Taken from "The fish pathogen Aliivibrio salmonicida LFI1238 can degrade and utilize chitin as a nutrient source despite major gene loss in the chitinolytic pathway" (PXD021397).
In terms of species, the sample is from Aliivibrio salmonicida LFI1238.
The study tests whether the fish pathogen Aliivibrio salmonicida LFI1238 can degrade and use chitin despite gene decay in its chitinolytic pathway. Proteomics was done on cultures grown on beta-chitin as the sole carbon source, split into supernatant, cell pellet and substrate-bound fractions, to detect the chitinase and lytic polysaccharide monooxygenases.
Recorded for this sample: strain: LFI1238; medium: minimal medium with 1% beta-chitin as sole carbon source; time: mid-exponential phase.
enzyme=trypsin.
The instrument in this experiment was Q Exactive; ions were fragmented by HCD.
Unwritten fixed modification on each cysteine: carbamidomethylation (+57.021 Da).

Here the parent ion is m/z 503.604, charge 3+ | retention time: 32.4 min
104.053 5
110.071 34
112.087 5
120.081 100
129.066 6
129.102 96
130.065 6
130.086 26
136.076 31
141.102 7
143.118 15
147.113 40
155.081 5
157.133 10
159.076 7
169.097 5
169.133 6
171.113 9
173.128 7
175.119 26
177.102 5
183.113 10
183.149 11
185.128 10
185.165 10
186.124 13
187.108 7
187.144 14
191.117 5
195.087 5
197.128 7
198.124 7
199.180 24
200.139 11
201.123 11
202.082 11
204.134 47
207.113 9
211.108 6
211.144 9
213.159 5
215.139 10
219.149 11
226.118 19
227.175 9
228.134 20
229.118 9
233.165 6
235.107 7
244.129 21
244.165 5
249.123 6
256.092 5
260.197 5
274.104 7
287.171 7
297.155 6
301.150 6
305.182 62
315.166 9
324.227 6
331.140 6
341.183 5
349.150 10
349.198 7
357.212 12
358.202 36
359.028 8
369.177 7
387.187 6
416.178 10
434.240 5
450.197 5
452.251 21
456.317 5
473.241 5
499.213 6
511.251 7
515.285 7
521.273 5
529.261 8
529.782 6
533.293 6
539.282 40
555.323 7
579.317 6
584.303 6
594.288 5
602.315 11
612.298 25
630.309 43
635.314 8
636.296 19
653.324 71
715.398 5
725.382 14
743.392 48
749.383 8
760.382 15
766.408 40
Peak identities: 147.11 (y1 +K) | 204.13 (y2 +G) | 305.18 (y3 +T) | 452.25 (y4 +F) | 539.28 (y5 +S) | 653.32 (y6 +N) | 766.41 (y7 +L) | 229.12 (b2 +LN(deam)) | 357.21 (b3 +K) | 529.26 (b5 +GD) | 630.31 (b6 +T) | 743.39 (b7 +I) | 129.10 (y1-H2O) | 130.09 (y1-NH3) | 186.12 (y2-H2O) | 187.11 (y2-NH3) | 287.17 (y3-H2O) | 434.24 (y4-H2O) | 521.27 (y5-H2O) | 635.31 (y6-H2O) | 636.30 (y6-NH3) | 749.38 (y7-NH3) | 211.11 (b2-H2O) | 511.25 (b5-H2O) | 612.30 (b6-H2O) | 725.38 (b7-H2O) | 201.12 (a2) | 602.32 (a6) | 715.40 (a7) | 159.08 (TG internal) | 187.14 (TI-CO internal) | 197.13 (TI-H2O internal) | 199.18 (IL-CO internal) | 200.14 (LN-CO internal) | 202.08 (NS internal) | 207.11 (SF-CO internal) | 215.14 (TI internal) | 227.18 (IL internal) | 228.13 (LN internal) | 235.11 (SF internal) | 244.13 (N(deam)K internal) | 249.12 (FT internal) | 256.09 (GDT-H2O internal) | 274.10 (GDT internal) | 297.16 (LNS-H2O internal) | 301.15 (N(deam)KG internal) | 315.17 (LNS internal) | 331.14 (NSF-H2O internal) | 349.15 (NSF internal) | 387.19 (GDTI internal) | 416.18 (N(deam)KGD internal) | 450.20 (NSFT internal) | 120.08 (imm F)
Likeliest peptide: LN(deam)KGDTILNSFTGK
Confidence in the match: 0.80
Other possibilities: none in contention